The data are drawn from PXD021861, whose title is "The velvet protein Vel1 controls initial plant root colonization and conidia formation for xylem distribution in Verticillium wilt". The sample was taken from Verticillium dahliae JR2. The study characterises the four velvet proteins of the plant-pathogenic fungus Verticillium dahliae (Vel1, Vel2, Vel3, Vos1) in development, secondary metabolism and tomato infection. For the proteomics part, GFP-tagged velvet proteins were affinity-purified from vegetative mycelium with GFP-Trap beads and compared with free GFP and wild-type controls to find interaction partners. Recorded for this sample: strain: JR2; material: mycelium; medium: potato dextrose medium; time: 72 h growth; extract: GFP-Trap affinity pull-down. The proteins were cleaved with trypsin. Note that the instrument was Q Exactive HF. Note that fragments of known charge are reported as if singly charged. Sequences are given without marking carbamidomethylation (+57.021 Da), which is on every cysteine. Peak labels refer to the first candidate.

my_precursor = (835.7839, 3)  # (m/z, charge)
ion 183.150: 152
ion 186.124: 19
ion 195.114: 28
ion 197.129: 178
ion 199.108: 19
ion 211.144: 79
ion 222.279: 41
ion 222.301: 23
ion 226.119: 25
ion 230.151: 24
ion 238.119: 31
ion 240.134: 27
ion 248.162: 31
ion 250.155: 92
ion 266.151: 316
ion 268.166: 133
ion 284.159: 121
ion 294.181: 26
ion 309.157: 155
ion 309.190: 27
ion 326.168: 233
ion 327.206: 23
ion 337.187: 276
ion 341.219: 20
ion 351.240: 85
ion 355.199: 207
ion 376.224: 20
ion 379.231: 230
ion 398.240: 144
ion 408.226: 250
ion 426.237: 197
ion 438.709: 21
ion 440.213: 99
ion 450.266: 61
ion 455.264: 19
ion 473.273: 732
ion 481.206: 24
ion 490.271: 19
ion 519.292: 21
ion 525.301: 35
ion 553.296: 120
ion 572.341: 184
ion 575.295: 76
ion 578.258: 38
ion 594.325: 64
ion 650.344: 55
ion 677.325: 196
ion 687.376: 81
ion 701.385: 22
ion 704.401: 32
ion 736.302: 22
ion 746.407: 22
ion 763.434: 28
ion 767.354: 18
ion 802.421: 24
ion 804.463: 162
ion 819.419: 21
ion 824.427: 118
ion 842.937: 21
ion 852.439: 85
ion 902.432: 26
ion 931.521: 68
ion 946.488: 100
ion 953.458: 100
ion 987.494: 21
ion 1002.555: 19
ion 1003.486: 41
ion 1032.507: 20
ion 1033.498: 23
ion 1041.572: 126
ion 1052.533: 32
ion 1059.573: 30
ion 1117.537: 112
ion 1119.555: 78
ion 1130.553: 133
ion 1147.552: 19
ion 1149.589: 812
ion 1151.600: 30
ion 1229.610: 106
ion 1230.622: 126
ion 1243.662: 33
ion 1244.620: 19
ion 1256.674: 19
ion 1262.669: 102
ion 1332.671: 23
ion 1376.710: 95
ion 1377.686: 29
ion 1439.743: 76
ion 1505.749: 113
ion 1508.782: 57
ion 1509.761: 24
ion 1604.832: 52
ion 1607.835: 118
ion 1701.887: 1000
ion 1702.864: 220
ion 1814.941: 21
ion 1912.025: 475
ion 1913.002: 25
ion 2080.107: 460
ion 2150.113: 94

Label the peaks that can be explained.
248.16 y2 | 376.22 y4 | 473.27 y5 | 572.34 y6 | 687.38 y7 | 824.43 y8 | 953.46 y9 | 1052.53 y10 | 1149.59 y11 | 575.30 y11 2+ | 1262.67 y12 | 1376.71 y13 | 1505.75 y14 | 1604.83 y15 | 1701.89 y16 | 1814.94 y17 | 1912.03 y18 | 2080.11 y20 | 268.17 b3 | 355.20 b4 | 426.24 b5 | 594.33 b7 | 804.46 b9 | 1243.66 b13 | 230.15 y2-H2O | 455.26 y5-H2O | 842.94 y16-NH3 2+ | 250.16 b3-H2O | 337.19 b4-H2O | 408.23 b5-H2O | 327.21 a4 | 398.24 a5 | 183.15 int(PL-CO) | 197.13 int(PV) | 211.14 int(PL) | 226.12 int(PGA) | 240.13 int(APA) | 266.15 int(PAP) | 284.16 int(PVS) | 440.21 int(PVEN) | 481.21 int(VEHD) | 553.30 int(PVENL) | 578.26 int(PVEHD) | 677.33 int(PVEHDV)

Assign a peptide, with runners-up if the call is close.
APVSAPAPLPVENLPVEHDVPGATK, 0.99

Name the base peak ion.
That's y16 at m/z 1701.887, in other words the last 16 residues (PVENLPVEHDVPGATK), charge 1+.

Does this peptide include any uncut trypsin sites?
None present.

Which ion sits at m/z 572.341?
The peak at m/z 572.341 is y6: the last 6 residues (VPGATK), charge 1+.

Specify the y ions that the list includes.
y2, y4, y5, y6, y7, y8, y9, y10, y11, y12, y13, y14, y15, y16, y17, y18 and y20.